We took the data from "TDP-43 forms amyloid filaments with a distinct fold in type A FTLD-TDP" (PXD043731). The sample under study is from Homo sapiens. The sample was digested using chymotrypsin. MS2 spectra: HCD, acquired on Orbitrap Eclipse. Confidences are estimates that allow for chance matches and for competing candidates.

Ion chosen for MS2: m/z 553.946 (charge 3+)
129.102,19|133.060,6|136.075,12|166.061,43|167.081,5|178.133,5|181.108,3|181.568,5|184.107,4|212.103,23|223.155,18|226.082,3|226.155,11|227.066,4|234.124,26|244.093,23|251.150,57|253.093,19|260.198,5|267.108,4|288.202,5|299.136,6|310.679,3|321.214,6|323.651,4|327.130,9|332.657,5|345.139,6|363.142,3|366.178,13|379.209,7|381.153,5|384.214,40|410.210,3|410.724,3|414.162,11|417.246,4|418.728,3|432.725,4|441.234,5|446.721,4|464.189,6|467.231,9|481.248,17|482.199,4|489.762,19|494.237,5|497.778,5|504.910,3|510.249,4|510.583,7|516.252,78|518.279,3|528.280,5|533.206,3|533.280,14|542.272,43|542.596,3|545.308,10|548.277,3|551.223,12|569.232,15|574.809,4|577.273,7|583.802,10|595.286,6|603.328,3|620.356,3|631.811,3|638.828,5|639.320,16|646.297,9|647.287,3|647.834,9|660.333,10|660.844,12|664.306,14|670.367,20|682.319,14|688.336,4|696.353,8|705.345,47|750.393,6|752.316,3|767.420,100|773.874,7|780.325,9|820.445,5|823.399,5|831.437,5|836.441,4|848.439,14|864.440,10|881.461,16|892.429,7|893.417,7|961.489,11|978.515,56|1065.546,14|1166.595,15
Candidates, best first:
1. IHDQTSPNPKYRGF 99%
Bond coverage: 11 of 13
Protein: Tricarboxylate transport protein, mitochondrial (SLC25A1, P53007)
Location: 151-164
Protein's organism: Homo sapiens
Observed mass: 1658.816 Da
Peaks accounted for:
136.075 immonium Y
184.107 int(PN-28)
212.103 int(PN)
223.155 a2
226.155 int(PK)
244.093 int(DQ)
251.150 b2
253.093 int(HD)
299.136 int(SPN)
327.130 int(DQT-18)
332.657 b6-18^2
345.139 int(DQT)
366.178 b3
379.209 y3
381.153 int(HDQ)
384.214 y6^2
432.725 y7-17^2
441.234 y7^2
481.248 y8-17^2
482.199 int(HDQT)
489.762 y8^2
494.237 b4
516.252 y13^3
533.280 y9^2
542.272 y4
577.273 b5-18
583.802 y10^2
595.286 b5
638.828 y11-18^2
639.320 y11-17^2
647.834 y11^2
664.306 b6-18
670.367 y5
682.319 b6
705.345 y12^2
750.393 y6-17
767.420 y6
773.874 y13^2
864.440 y7-17
881.461 y7
893.417 b8
961.489 y8-17
978.515 y8
1065.546 y9
1166.595 y10